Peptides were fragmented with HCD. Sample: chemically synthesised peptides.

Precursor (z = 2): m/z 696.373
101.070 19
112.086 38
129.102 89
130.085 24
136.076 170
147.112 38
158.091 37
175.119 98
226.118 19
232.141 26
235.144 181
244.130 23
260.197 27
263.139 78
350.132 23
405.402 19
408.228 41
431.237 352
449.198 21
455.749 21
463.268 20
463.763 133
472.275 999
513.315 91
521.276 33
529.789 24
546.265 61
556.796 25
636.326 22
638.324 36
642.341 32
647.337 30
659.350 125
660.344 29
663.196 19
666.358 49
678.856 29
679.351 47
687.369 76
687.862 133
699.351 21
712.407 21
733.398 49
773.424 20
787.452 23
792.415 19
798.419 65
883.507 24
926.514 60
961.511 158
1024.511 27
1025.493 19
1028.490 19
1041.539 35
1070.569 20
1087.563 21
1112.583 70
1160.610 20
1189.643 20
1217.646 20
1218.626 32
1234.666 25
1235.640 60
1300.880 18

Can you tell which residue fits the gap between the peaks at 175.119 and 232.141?
The interval measures 57.022 and matches glycine (G), residue mass 57.021.

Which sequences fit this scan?
VYADKRLDAQGR
Match probability: 99%

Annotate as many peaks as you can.
| m/z | ion |
|---|---|
| 101.07 | Q immonium |
| 112.09 | R-17 immonium |
| 136.08 | Y immonium |
| 158.09 | y1-17 |
| 175.12 | y1 |
| 232.14 | y2 |
| 235.14 | a2 |
| 244.13 | internal-DK |
| 263.14 | b2 |
| 408.23 | y7^2 |
| 431.24 | y4 |
| 449.20 | b4 |
| 463.27 | y8-18^2 |
| 463.76 | y8-17^2 |
| 472.28 | y8^2 |
| 513.32 | internal-DKRL |
| 521.28 | y9-17^2 |
| 529.79 | y9^2 |
| 546.27 | y5 |
| 556.80 | y10-17^2 |
| 638.32 | y11-17^2 |
| 659.35 | y6 |
| 687.37 | prec-18^2 |
| 687.86 | prec-17^2 |
| 733.40 | b6 |
| 798.42 | y7-17 |
| 926.51 | y8-17 |
| 961.51 | b8 |
| 1041.54 | y9-17 |
| 1112.58 | y10-17 |
| 1160.61 | b10 |
| 1217.65 | b11 |

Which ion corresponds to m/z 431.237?
At m/z 431.237: y4, corresponding to the last 4 residues (AQGR), charge 1+.

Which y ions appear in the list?
y1, y2, y4, y5, y6, y7, y8 and y9.